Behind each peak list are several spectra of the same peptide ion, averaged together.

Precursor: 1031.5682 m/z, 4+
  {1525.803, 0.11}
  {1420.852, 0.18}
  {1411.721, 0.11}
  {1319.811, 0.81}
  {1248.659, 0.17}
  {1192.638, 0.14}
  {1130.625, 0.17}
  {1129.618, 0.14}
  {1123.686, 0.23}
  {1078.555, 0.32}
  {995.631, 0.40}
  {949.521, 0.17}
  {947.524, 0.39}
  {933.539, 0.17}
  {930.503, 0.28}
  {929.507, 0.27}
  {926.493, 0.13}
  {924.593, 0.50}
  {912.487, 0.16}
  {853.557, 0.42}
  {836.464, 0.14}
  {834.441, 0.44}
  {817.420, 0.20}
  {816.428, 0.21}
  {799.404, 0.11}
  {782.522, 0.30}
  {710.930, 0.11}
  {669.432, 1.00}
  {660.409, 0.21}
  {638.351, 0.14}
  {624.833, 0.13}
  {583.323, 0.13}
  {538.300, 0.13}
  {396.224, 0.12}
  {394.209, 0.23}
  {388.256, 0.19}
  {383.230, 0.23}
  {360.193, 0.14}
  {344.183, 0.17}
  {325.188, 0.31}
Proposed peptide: TAFSTLNVLPPAQLTNLNELGYLTMTPVQAAALPAILAGK
Reliability: very likely, 90%
Molecular formula: C188H308N46O55S; Intensity explained: 70%; Cleavages seen: 11 of 39; Protein match: ATP-dependent RNA helicase DbpA (dbpA, P21693); Residues the ladder does not order: T1-V8, P10-M25, P27-V28, P34-I36, L37-K40
Peak identities: 388.256 [y(4)], 669.432 [y(7)], 782.522 [y(8)], 853.557 [y(9)], 924.593 [y(10)], 995.631 [y(11)], 1123.686 [y(12)], 1319.811 [y(14)], 660.409 [y(14)++], 1420.852 [y(15)], 710.930 [y(15)++], 834.441 [b(8)], 947.524 [b(9)], 816.428 [b(8)-H2O], 817.420 [b(8)-NH3], 929.507 [b(9)-H2O], 930.503 [b(9)-NH3], 325.188 [internal PVQ], 394.209 [internal PPAQ], 396.224 [internal PVQA], 538.300 [internal PVQAAA]

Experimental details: Derived from Escherichia coli. Dissociation method: HCD.